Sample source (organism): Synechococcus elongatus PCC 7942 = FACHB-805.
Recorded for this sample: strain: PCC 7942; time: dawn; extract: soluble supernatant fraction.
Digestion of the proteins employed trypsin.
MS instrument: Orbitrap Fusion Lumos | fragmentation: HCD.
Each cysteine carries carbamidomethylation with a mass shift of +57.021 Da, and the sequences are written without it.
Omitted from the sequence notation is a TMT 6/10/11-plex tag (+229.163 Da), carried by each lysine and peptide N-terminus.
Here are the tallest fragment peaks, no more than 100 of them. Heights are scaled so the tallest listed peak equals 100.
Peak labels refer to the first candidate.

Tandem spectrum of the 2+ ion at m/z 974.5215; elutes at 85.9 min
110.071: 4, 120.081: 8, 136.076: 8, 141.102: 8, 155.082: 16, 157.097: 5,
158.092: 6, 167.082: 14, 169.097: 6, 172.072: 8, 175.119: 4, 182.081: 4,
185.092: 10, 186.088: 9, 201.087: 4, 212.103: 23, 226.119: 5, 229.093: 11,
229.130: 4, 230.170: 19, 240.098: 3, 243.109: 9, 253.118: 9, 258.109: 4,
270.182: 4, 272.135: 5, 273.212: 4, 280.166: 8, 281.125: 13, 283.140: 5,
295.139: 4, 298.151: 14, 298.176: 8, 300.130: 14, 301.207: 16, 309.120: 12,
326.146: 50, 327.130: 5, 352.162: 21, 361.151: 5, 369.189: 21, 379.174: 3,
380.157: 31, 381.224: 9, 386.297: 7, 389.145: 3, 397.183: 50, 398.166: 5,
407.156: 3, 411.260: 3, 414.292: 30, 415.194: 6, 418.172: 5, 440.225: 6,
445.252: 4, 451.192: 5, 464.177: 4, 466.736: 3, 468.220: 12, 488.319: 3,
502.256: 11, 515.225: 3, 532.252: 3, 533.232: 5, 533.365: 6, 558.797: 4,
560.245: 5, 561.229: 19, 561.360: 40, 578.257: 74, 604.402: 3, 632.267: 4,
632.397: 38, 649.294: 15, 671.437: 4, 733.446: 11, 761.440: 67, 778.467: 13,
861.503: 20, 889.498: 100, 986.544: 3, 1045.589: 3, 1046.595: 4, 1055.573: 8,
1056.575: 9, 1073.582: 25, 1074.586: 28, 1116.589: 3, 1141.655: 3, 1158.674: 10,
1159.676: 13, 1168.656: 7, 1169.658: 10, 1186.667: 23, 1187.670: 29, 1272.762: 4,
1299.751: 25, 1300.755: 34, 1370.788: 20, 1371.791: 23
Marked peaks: 182.081: y1 +Y; 253.118: y2 +A; 578.257: y6; 649.294: y7 +A; 301.207: b1 +A; 414.292: b2 +L; 561.360: b3 +F; 632.397: b4 +A; 761.440: b5 +E; 889.498: b6 +Q; 986.544: b7 +P; 1073.582: b8 +S; 1186.667: b9 +L; 1299.751: b10 +I; 1370.788: b11 +A; 407.156: y4-NH3; 464.177: y5-NH3; 561.229: y6-NH3; 632.267: y7-NH3; 1055.573: b8-H2O; 1168.656: b9-H2O; 273.212: a1; 386.297: a2; 533.365: a3; 604.402: a4; 733.446: a5; 861.503: a6; 1045.589: a8; 1158.674: a9; 141.102: internal AP-CO; 155.082: internal PG; 157.097: internal PS-CO; 158.092: internal NA-CO; 167.082: internal PS-H2O; 169.097: internal AP; 172.072: internal GN; 185.092: internal PS; 186.088: internal NA; 201.087: internal AE; 212.103: internal PGG; 226.119: internal QP; 229.093: internal GGN; 240.098: internal EQ-H2O; 243.109: internal GNA; 258.109: internal EQ; 280.166: internal PSL-H2O; 283.140: internal APGG; 298.176: internal PSL; 300.130: internal GGNA; 326.146: internal PGGN; 397.183: internal PGGNA; 411.260: internal PSLI; 120.081: imm. F; 136.076: imm. Y; 230.170: intact tag; 1056.575: b8-H2O 13C; 1074.586: b8 13C; 1159.676: a9 13C; 1169.658: b9-H2O 13C; 1187.670: b9 13C; 1300.755: b10 13C; 1371.791: b11 13C
Top hit: ALFAEQPSLIAPGGNAY
Estimated probability: 0.99
Formula: C87[13C]4H139N20[15N]O26; Precursor mass error: -1.0 ppm; Share of listed intensity explained: 79%; Bond coverage: 13 of 16; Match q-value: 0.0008; Source protein: C-phycocyanin beta subunit (cpcB1, P06539); Protein positions: 59-75; Measured neutral mass: 1947.028 Da; Peptide ends: one end was not made by the enzyme; Order taken from the database: P12-N15